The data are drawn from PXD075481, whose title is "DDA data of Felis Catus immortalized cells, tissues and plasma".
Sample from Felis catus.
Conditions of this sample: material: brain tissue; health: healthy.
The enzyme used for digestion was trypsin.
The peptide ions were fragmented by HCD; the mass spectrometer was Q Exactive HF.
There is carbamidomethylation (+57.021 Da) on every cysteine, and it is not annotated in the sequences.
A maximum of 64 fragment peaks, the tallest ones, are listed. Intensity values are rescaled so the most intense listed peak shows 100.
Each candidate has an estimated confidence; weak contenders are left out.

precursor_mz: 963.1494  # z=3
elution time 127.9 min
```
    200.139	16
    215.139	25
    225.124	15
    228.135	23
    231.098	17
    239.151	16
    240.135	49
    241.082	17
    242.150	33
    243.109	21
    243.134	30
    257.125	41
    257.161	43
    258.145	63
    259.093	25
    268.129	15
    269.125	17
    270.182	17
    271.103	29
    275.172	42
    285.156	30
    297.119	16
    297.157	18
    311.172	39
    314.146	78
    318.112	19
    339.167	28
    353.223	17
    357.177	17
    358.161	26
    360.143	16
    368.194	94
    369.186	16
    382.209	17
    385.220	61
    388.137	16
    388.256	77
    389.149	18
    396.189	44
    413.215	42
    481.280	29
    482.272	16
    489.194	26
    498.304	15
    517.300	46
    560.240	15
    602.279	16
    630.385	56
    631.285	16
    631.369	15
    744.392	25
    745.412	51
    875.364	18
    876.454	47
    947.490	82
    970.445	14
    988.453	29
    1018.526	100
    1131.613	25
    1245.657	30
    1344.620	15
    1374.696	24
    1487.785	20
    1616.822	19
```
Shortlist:
* AGQGVLTEEEEKELENLAAMDLELQK, confident
Molecular formula: C122H203N31O47S; Monoisotopic mass: 2886.4168 Da; Mass error: +3.3 ppm; Matched intensity: 72%; Cleavages seen: 16 of 25; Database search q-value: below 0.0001; Protein match: Secretogranin-1 (CHGB, A0ABI7X7Z4); Residues: 635-660; Residues the ladder does not order: A1-Q3, L6-K12, Q25-K26
Ions assigned:
internal-NL-CO 200.139
internal-LT 215.139
internal-EL-H2O 225.124
internal-NL 228.135
internal-TE 231.098
internal-EE-H2O 241.082
internal-LQ 242.150
internal-GQG 243.109
internal-EL 243.134
b3+ 257.125
y2-H2O+ 257.161
y2-NH3+ 258.145
internal-EE 259.093
internal-GVL 270.182
y2+ 275.172
internal-QGV 285.156
b4-NH3+ 297.119
b4+ 314.146
internal-AMD 318.112
internal-LEN-H2O 339.167
internal-LEN 357.177
internal-DLE 358.161
internal-TEE 360.143
a5+ 385.220
internal-EEE 388.137
y3+ 388.256
internal-AAMD 389.149
b5-NH3+ 396.189
b5+ 413.215
y4+ 517.300
y5+ 630.385
y13++ 744.392
y6+ 745.412
y7+ 876.454
y8+ 947.490
y9+ 1018.526
y10+ 1131.613
y11+ 1245.657
y12+ 1374.696
y13+ 1487.785
y14+ 1616.822